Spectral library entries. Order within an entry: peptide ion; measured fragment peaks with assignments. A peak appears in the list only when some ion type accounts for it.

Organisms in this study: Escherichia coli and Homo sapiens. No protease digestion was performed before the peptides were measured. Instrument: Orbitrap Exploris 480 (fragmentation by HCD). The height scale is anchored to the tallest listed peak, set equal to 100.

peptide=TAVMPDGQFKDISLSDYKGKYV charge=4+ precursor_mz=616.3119
120.081   60% [F immonium]
136.076   68% [Y immonium]
143.118   13% [internal AV-CO]
145.098   100% [a(2)]
171.113   11% [internal AV]
173.092   96% [b(2)]
173.129   14% [internal IS-CO]
186.124   12% [internal KG]
201.125   16% [internal IS]
203.121   44% [internal VM-CO]
213.087   11% [internal PD]
231.119   9% [internal VM]
272.161   39% [b(3)]
281.150   15% [y(2)]
379.216   10% [y(6) 2+]
466.268   11% [y(4)]
594.370   9% [y(5)]
687.352   49% [y(18) 3+]
731.036   12% [y(19) 3+]
757.429   12% [y(6)]
758.419   13% [y(13) 2+]
872.451   11% [y(7)]
924.478   12% [y(16) 2+]
959.485   25% [y(8)]
981.994   10% [y(17) 2+]
1030.526   31% [y(18) 2+]
Conf.: almost certain, 99%